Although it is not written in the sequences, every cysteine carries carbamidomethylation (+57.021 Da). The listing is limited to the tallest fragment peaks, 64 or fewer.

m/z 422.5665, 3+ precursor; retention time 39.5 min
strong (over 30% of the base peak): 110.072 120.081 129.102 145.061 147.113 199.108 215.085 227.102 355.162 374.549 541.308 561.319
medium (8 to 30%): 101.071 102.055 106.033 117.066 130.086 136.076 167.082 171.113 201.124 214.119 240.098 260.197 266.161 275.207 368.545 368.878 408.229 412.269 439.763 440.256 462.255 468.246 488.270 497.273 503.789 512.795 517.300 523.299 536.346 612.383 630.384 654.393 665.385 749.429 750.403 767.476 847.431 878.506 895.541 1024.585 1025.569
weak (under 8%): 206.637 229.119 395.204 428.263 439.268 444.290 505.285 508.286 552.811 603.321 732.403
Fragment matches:
147.113	y(1)
275.207	y(2)
412.269	y(3)
206.637	y(3)++
541.308	y(4)
654.393	y(5)
767.476	y(6)
895.541	y(7)
1024.585	y(8)
512.795	y(8)++
561.319	y(9)++
374.549	y(9)+++
145.061	b(1)
129.102	y(1)-H2O
130.086	y(1)-NH3
523.299	y(4)-H2O
878.506	y(7)-NH3
439.268	y(7)-H2O++
439.763	y(7)-NH3++
503.789	y(8)-H2O++
552.811	y(9)-NH3++
117.066	a(1)
214.119	a(2)
199.108	int. PE-CO
227.102	int. PE
266.161	int. HK
355.162	int. PEQ
395.204	int. EHK
468.246	int. PEQL
508.286	int. LEHK
101.071	Imm-Q
102.055	Imm-E
110.072	Imm-H
Sequence: [Carbamyl]-TPEQLLEHKK - high
Precursor mass error: +0.1 ppm
Protein match: Zinc finger protein 827 (ZNF827, Q17R98)
Protein's organism: Homo sapiens
Observed mass: 1264.678 Da
Residues the ladder does not order: none

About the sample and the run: Species sampled: Homo sapiens. Sample details: strain: U2OS; treatment: untreated; time: 0 h; extract: His10-SUMO-2 conjugate purification (denaturing). The digest was prepared with trypsin. Dissociation method: HCD.